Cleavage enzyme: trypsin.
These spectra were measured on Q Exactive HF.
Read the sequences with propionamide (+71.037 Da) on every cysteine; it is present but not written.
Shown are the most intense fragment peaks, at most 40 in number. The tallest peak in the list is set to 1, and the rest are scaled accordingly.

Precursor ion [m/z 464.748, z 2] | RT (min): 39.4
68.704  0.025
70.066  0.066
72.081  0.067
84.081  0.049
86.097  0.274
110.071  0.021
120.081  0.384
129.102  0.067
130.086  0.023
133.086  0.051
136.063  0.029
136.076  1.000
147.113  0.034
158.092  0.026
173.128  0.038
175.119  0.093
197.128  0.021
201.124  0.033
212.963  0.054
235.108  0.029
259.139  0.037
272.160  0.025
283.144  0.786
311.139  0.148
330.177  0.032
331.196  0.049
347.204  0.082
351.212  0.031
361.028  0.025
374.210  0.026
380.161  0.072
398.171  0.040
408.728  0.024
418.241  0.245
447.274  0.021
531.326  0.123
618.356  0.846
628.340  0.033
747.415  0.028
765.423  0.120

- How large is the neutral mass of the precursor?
  By the relation M = (m/z − 1.00728) × 2, M is 927.481 Da.

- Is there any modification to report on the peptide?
  Nope.

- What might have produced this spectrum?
  YFSLAATR 99%

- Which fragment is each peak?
  immonium L/I (86.10), immonium F (120.08), immonium Y (136.08), y1-NH3 (158.09), int. SL-CO (173.13), y1 (175.12), int. SL (201.12), int. FS (235.11), y2-NH3 (259.14), int. SLA (272.16), a2 (283.14), b2 (311.14), y3-NH3 (330.18), y3 (347.20), y7-H2O^2+ (374.21), b3-H2O (380.16), b3 (398.17), y4 (418.24), y5 (531.33), y6 (618.36), y7-H2O (747.42), y7 (765.42)

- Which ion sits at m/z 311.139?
  That peak, m/z 311.139, is b2: the first 2 residues (YF), charge 1+.